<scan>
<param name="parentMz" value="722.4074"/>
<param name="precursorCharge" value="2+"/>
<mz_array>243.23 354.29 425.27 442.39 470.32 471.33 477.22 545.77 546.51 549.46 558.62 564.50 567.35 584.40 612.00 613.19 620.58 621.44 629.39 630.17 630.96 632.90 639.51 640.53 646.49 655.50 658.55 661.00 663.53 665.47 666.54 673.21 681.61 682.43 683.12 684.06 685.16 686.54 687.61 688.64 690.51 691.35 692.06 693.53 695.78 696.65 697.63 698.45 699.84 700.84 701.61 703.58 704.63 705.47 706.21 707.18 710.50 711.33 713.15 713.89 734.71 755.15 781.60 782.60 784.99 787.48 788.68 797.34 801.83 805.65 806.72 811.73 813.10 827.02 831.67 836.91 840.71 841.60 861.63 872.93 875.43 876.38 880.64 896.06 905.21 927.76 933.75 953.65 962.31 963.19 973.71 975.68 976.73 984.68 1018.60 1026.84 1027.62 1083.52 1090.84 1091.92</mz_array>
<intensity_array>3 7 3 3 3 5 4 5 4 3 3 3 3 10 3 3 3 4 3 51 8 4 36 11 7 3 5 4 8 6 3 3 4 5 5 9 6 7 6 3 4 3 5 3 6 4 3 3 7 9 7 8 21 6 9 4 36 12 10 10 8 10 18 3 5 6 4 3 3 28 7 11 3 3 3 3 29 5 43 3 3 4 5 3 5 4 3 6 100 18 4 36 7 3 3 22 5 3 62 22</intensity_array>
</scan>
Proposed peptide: ANPAPIVAAPAPAQR
Assignment confidence: 0.99
Formula: C64H106N20O18; Monoisotopic mass: 1442.7994 Da; Error: +0.6 ppm; Cleavages seen: 7 of 14; Source protein: Uncharacterized protein (SELMODRAFT_181605, D8SPN4); Protein positions: 2-16; Protein's organism: Selaginella moellendorffii; Observed mass: 1442.800 Da
Labelled peaks: {"354.29": "b4", "471.33": "y4", "564.50": "b6", "630.17": "y13^2", "639.51": "y6", "640.53": "y6 iso1", "646.49": "b7-17", "663.53": "b7", "693.53": "y7-17", "710.50": "y7", "711.33": "y7 iso1", "734.71": "b8", "781.60": "y8", "782.60": "y8 iso1", "805.65": "b9", "806.72": "b9 iso1", "880.64": "y9", "973.71": "b11", "1090.84": "y11", "1091.92": "y11 iso1"}

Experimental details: The biological source of the sample is Selaginella moellendorffii. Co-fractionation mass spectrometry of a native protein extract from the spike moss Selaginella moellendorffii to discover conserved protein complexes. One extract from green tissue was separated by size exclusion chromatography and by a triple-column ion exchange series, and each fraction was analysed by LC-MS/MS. Experimental condition: run type: fraction series; material: green tissue; extract: native protein extract, size exclusion chromatography; fraction: SEC fraction 05. Digestion protease: trypsin. Acquisition was done on Orbitrap Fusion Lumos. Low-resolution MS/MS; allow 0.5 m/z on fragment masses.